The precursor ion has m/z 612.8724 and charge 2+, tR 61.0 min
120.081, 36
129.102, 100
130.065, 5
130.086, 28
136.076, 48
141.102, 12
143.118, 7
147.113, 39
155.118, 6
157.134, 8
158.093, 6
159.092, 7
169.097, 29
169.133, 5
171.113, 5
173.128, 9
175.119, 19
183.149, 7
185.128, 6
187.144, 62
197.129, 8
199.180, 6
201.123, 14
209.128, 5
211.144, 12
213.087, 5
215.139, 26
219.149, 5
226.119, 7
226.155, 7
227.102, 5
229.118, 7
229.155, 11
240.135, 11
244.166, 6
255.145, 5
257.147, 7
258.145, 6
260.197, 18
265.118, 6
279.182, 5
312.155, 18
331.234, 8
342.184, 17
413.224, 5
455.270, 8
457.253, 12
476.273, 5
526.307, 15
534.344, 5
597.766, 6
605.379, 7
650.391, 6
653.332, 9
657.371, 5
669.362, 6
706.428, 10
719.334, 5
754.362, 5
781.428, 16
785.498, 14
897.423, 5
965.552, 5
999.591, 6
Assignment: KPAE(+14.02)PLMIAIK (prob. 90%)
Modified residues: methylation on E4; Share of listed intensity explained: 31%; Protein: Large ribosomal subunit protein uL13 (rplM, Q73PE7); Location: 96-106; Taxon: Treponema denticola
Explained peaks: 129.102: y1-H2O, 130.086: y1-NH3, 147.113: y1, 209.128: b2-NH3, 226.155: b2, 260.197: y2, 279.182: b3-H2O, 331.234: y3, 650.391: b6, 781.428: b7, 785.498: y7, 965.552: b9, 999.591: y9

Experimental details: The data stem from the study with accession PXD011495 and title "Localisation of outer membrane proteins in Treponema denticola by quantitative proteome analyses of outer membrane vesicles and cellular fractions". The biological material was derived from Treponema denticola ATCC 35405. Proteins were subjected to digestion with trypsin. MS/MS acquired on Q Exactive.